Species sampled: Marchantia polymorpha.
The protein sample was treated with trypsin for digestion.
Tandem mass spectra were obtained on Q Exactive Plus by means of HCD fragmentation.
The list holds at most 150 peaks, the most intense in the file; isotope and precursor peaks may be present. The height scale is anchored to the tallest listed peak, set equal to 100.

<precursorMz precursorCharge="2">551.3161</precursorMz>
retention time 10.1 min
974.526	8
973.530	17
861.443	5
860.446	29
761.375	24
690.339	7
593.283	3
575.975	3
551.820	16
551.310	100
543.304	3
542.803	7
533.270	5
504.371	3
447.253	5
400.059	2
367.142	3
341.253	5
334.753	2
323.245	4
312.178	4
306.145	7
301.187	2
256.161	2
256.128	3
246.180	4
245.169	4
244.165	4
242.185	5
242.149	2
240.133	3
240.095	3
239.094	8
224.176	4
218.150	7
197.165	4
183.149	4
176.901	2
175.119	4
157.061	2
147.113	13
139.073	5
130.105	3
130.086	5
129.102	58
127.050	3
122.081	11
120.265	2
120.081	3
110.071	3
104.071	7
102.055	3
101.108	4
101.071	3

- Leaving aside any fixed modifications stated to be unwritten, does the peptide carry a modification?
  None.

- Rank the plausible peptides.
  KLVANETQAK 0.99

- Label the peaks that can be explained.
  101.071 Imm-Q
101.108 a1
102.055 Imm-E
129.102 y1-H2O
130.086 y1-NH3
130.105 y1-H2O isotope
147.113 y1
218.150 y2
224.176 b2-H2O
242.185 b2
323.245 b3-H2O
341.253 b3
447.253 y4
542.803 precursor-NH3++
543.304 precursor-NH3++ isotope
690.339 y6
761.375 y7
860.446 y8
861.443 y8 isotope
973.530 y9
974.526 y9 isotope

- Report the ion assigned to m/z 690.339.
  The peak at m/z 690.339 is y6: the last 6 residues (NETQAK), charge 1+.

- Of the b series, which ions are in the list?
  b2 and b3.